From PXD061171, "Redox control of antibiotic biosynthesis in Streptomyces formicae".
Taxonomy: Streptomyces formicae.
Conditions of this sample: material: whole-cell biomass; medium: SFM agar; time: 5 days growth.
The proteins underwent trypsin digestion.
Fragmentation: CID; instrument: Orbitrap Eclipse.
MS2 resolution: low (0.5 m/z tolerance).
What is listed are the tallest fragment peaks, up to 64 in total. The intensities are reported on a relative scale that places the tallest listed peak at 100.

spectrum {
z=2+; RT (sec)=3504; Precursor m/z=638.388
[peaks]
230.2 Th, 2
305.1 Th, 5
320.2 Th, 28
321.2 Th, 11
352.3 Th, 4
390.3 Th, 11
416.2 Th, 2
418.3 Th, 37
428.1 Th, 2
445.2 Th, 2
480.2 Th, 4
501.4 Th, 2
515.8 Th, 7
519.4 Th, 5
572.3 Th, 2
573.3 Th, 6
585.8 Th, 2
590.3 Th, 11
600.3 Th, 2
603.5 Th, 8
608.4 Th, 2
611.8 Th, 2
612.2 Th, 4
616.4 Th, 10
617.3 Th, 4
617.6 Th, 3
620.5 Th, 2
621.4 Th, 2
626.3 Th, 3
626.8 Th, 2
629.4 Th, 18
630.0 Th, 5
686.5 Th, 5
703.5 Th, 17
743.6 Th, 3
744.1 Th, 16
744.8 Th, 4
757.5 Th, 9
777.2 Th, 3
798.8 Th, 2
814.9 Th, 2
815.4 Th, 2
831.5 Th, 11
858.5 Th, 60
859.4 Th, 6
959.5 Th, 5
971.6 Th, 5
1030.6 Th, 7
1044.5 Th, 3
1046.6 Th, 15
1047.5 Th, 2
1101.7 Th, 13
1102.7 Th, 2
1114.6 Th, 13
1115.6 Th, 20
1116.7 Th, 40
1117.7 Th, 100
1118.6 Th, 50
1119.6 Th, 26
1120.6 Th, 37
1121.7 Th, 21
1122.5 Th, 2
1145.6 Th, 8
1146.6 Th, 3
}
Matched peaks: y4 at 445.2, y5 +Q at 573.3, y6 +I at 686.5, y7 +A at 757.5, y8 +T at 858.5, b1 +[TMTpro]-I at 418.3, b2 +T at 519.4, b3 +A at 590.3, b4 +I at 703.5, b5 +Q at 831.5, b6 +Q at 959.5, b7 +A at 1030.6, b8 +A at 1101.7, b2-18 at 501.4, b3-18 at 572.3, a1 at 390.3, prec-18^2+ at 629.4, y8 13C at 859.4, b8 13C at 1102.7
Best candidate: [TMTpro]-ITAIQQAAR (confidence 99%)
Molecular formula: C49[13C]7H99N15[15N]2O16; Bond coverage: 8 of 8; Species: Streptomyces formicae; Precursor neutral mass: 1274.761 Da